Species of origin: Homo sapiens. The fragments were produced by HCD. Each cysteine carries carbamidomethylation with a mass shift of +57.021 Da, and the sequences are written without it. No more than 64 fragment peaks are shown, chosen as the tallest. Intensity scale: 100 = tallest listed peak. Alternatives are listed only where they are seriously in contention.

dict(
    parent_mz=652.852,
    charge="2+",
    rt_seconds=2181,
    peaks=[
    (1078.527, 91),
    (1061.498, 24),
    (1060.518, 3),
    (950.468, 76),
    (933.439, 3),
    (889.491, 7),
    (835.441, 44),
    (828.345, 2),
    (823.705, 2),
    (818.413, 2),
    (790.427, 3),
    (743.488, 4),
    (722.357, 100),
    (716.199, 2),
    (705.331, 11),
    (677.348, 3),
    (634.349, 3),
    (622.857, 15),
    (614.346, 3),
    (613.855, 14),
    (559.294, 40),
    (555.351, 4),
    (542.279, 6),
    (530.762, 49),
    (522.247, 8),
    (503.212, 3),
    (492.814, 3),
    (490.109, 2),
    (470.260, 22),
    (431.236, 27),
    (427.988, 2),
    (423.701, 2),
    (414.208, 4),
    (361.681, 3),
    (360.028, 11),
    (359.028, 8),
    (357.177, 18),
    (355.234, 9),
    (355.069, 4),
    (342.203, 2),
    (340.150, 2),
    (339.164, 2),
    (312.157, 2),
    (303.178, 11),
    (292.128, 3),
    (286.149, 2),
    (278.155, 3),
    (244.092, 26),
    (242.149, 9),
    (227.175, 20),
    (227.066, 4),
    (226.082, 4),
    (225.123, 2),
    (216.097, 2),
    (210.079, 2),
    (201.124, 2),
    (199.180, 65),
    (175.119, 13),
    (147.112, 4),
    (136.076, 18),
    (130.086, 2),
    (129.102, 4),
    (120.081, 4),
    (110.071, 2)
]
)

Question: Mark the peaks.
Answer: 136.076 is imm Y, 175.119 is y1, 199.180 is a2, 216.097 is internal QD-CO, 227.175 is b2, 242.149 is internal IQ, 244.092 is internal QD, 286.149 is y2-NH3, 292.128 is internal YQ, 303.178 is y2, 355.234 is b3, 357.177 is internal IQD, 361.681 is y5(2+), 414.208 is y3-NH3, 431.236 is y3, 470.260 is b4, 530.762 is y8-H2O(2+), 559.294 is y4, 705.331 is y5-NH3, 722.357 is y5, 818.413 is y6-NH3, 835.441 is y6, 933.439 is y7-NH3, 950.468 is y7, 1060.518 is y8-H2O, 1061.498 is y8-NH3, 1078.527 is y8

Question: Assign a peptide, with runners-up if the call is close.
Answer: LIQDIYQQQR
Estimated confidence: 0.99
Could also be: none close

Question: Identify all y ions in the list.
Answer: y1, y2, y3, y4, y5, y6, y7 and y8.

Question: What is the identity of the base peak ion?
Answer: The annotation at m/z 722.357 is y5, which stands for the last 5 residues (YQQQR), charge 1+.

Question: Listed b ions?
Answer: b2, b3 and b4.